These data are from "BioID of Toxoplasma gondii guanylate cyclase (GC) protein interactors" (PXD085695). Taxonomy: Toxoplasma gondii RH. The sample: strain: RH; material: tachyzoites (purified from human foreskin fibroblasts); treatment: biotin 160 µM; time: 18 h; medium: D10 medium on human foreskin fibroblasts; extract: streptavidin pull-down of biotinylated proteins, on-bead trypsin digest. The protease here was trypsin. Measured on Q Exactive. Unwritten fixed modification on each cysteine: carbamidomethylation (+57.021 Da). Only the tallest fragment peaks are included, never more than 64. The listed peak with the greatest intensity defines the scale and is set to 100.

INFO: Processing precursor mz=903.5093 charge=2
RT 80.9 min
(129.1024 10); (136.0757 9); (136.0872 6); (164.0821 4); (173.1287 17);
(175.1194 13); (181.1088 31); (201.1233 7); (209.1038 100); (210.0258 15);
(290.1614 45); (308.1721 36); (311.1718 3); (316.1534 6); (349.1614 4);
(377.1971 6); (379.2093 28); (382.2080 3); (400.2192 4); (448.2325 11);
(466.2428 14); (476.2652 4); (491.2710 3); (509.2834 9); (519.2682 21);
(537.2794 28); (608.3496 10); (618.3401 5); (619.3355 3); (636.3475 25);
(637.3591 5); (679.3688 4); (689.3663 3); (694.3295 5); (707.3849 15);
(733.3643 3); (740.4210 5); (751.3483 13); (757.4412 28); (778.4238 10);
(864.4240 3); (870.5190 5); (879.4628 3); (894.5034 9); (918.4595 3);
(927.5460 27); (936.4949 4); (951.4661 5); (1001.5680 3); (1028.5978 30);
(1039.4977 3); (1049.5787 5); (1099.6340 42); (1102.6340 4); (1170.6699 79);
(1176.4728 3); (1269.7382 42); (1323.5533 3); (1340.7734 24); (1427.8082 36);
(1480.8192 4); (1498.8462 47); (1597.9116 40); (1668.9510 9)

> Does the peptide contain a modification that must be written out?
Negative.

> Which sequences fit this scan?
HAVASAVAATGLPALVMAR (prob. 99%)

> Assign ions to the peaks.
| m/z | ion |
|---|---|
| 175.1194 | y1 |
| 181.1088 | a2 |
| 209.1038 | b2 |
| 290.1614 | b3-H2O |
| 308.1721 | b3 |
| 377.1971 | y3 |
| 379.2093 | b4 |
| 448.2325 | b5-H2O |
| 466.2428 | b5 |
| 476.2652 | y4 |
| 509.2834 | a6 |
| 519.2682 | b6-H2O |
| 537.2794 | b6 |
| 608.3496 | a7 |
| 618.3401 | b7-H2O |
| 636.3475 | b7 |
| 707.3849 | b8 |
| 740.4210 | y7-NH3 |
| 757.4412 | y7 |
| 778.4238 | b9 |
| 870.5190 | y8 |
| 879.4628 | b10 |
| 894.5034 | prec-H2O++ |
| 927.5460 | y9 |
| 936.4949 | b11 |
| 1028.5978 | y10 |
| 1049.5787 | b12 |
| 1099.6340 | y11 |
| 1170.6699 | y12 |
| 1269.7382 | y13 |
| 1340.7734 | y14 |
| 1427.8082 | y15 |
| 1498.8462 | y16 |
| 1597.9116 | y17 |
| 1668.9510 | y18 |